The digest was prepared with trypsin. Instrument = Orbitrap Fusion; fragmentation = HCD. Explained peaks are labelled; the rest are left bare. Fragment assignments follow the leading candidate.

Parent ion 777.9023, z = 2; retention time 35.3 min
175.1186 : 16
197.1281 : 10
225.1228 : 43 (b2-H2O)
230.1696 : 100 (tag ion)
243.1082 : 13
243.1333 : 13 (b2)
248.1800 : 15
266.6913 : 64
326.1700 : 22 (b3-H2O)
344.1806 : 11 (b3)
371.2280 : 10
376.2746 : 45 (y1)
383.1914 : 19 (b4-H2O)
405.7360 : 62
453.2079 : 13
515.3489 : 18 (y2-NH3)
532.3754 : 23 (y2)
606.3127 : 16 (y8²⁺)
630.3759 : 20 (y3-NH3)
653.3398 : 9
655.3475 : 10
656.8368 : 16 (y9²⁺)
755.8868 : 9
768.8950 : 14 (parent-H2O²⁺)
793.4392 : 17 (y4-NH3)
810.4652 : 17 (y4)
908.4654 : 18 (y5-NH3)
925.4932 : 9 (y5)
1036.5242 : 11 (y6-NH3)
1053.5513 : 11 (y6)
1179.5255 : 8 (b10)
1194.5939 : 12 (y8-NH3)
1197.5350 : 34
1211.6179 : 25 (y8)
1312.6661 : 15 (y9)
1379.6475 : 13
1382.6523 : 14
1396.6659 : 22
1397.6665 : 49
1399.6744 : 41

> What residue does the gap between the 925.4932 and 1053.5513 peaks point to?
The match is glutamine (Q): gap 128.0581, residue mass 128.0586.

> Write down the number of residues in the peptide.
Peptide length = 11 residues.

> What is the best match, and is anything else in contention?
[Acetyl]-SLTGTQDYDRK[TMT6plex] [99%]

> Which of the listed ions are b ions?
b2, b3 and b10.

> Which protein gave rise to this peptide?
RE01432p (BcDNA:RE01432, Q9W4B6), residues 2 to 12.